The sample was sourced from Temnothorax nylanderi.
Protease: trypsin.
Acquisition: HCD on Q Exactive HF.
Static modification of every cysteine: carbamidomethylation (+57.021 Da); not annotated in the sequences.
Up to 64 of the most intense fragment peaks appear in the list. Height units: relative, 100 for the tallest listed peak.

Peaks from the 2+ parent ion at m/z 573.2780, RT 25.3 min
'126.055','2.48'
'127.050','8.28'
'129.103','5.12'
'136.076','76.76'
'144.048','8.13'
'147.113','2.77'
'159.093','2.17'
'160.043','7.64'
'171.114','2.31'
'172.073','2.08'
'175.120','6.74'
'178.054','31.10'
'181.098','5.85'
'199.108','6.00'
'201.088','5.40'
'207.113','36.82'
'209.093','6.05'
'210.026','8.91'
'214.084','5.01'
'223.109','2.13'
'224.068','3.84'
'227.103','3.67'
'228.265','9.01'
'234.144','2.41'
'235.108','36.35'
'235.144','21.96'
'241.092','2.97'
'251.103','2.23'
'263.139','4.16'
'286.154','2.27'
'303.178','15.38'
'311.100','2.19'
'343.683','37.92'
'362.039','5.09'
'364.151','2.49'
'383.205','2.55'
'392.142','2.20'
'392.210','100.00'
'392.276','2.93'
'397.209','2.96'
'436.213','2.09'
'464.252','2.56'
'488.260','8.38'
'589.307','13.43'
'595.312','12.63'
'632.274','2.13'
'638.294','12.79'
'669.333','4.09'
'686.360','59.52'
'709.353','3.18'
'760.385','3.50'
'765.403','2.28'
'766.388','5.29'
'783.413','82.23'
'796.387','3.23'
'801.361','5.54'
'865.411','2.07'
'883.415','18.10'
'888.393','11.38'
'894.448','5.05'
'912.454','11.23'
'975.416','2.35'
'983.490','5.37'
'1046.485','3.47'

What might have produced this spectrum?
VYSSNPTYSK
Chance of being right: 99%

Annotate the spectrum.
ion	m/z
imm Y	136.08
a2	235.14
y8	883.42
y5	595.31
y1-H2O	129.10
b2	263.14
y9	1046.49
y7	796.39
y6	709.35
y3	397.21
y1	147.11
y2	234.14
y8-H2O	865.41
Likely co-fragmented peptide: YAEPPTGQQR [z=2] - y1 175.12, b2 235.11, y2 303.18, b3 364.15, y4 488.26, y5 589.31, y6 686.36, y7 783.41, y8 912.45, y9 983.49